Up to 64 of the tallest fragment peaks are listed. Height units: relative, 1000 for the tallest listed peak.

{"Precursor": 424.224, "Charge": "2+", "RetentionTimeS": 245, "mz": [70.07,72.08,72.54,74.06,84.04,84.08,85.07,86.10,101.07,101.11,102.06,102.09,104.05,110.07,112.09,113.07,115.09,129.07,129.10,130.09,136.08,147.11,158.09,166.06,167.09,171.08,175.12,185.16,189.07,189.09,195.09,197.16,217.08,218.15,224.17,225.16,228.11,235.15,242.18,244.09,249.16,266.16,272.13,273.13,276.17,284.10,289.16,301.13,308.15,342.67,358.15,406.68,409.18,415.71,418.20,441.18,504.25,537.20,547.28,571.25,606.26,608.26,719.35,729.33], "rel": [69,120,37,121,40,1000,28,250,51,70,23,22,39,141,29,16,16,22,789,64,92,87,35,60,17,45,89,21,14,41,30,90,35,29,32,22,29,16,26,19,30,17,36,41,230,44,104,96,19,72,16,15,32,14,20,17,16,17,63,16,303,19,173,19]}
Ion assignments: 84.04 = Imm-E-H2O, 84.08 = Imm-K-NH3, 86.10 = Imm-L/I, 101.11 = a1, 102.06 = Imm-E, 104.05 = Imm-M, 112.09 = Imm-R-NH3, 158.09 = y1-NH3, 175.12 = y1, 224.17 = b2-H2O, 225.16 = b2-NH3, 242.18 = b2, 272.13 = y2-NH3, 289.16 = y2, 415.71 = parent-NH3^2+, 418.20 = y3, 606.26 = y5, 719.35 = y6
Candidate sequences:
1. KLGMENR (very strong)
Modified residues: none | Formula: C34H62N12O11S | Calculated mass: 846.4382 Da | Bond coverage: 5 of 6 | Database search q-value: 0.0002 | Source protein: Translation initiation factor IF-2 (infB, A0A0K2GJQ7) | Protein's organism: Nitrospira moscoviensis

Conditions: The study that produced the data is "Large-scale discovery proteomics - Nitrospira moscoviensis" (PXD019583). The material is from Nitrospira moscoviensis. Sample details: run type: fraction series; strain: M-1; genome: NZ_CP011801.1; material: cells; medium: NOB mineral salts medium with nitrite; setting: membrane bioreactor, steady state; extract: soluble protein fraction, high pH reversed-phase fractionated; fraction: high pH fraction 2. The enzyme used for digestion was trypsin. For these measurements the instrument was Q Exactive.